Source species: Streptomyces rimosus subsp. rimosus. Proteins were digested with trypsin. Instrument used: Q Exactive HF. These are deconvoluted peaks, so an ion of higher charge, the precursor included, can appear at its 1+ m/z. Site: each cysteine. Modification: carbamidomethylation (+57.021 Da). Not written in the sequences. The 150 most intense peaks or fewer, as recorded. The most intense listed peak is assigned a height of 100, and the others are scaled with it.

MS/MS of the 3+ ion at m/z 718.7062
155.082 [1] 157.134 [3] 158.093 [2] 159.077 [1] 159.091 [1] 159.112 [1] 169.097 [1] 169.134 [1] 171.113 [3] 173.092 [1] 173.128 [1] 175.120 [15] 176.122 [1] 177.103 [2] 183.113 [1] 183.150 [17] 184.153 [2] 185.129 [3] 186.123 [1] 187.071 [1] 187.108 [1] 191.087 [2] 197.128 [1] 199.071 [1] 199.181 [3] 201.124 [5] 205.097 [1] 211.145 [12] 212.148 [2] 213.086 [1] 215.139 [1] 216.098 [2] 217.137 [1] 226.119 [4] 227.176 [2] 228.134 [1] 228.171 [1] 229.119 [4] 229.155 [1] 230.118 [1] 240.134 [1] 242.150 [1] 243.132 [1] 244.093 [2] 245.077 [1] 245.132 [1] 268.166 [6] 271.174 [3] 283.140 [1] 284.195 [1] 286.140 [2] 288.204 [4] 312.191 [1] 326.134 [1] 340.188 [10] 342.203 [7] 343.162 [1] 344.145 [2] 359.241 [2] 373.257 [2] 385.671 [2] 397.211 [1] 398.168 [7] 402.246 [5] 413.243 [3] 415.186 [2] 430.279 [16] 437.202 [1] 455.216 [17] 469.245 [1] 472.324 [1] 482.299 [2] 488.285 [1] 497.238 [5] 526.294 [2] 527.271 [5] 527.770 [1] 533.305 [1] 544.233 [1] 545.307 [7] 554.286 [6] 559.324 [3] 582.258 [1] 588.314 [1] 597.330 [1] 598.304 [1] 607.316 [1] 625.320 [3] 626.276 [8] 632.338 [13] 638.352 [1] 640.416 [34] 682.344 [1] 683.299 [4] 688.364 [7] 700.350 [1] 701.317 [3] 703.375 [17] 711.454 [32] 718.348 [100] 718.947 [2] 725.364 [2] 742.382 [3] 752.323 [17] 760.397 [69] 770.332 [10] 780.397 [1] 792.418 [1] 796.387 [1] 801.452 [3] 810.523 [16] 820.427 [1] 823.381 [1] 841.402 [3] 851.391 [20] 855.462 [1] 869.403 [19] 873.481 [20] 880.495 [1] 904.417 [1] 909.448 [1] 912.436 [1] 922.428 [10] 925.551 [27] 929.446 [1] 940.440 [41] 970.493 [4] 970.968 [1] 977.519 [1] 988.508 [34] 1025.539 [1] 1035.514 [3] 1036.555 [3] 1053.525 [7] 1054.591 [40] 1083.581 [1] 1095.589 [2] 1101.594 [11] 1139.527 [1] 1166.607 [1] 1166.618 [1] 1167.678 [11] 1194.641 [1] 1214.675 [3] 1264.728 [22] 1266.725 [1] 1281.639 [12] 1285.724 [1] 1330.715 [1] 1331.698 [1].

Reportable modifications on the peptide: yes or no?
No, there is none to report.

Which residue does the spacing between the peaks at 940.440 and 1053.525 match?
Measured gap 113.085 versus residue mass 113.084: a match to leucine or isoleucine (L/I).

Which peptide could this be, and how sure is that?
#1 PQGDVEGSVALLDLGASDAALR (prob. 0.99)

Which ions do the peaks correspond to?
y1 (175.120), y2 (288.204), y3 (359.241), y4 (430.279), y5 (545.307), y6 (632.338), y7 (703.375), y8 (760.397), y9 (873.481), y10 (988.508), y11 (1101.594), y12 (1214.675), y13 (1285.724), b2 (226.119), b3 (283.140), b4 (398.168), b5 (497.238), b6 (626.276), b7 (683.299), b8 (770.332), b9 (869.403), b10 (940.440), b11 (1053.525), b12 (1166.607), b13 (1281.639), y1-NH3 (158.093), y2-NH3 (271.174), y8-H2O (742.382), y10-H2O (970.493), y11-H2O (1083.581), b8-H2O (752.323), b9-H2O (851.391), b10-H2O (922.428), b11-H2O (1035.514), a5 (469.245), a9 (841.402), int. AL-CO (157.134), int. AS (159.077), int. SV-CO (159.112), int. SV-H2O (169.097), int. VA (171.113), int. AL (185.129), int. EG (187.071), int. SV (187.108), int. LL-CO (199.181), int. VE-CO (201.124), int. GAS (216.098), int. LL (227.176), int. VE (229.119), int. LGA (242.150), int. VEG (286.140), int. DVE-H2O (326.134), int. LLD (342.203), int. DVE (344.145), int. ALLD (413.243), y1 M+1 (176.122)

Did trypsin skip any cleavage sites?
None present.

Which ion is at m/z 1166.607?
m/z 1166.607, ion b12, the first 12 residues (PQGDVEGSVALL), charge 1+.

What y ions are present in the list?
y1, y2, y3, y4, y5, y6, y7, y8, y9, y10, y11, y12 and y13.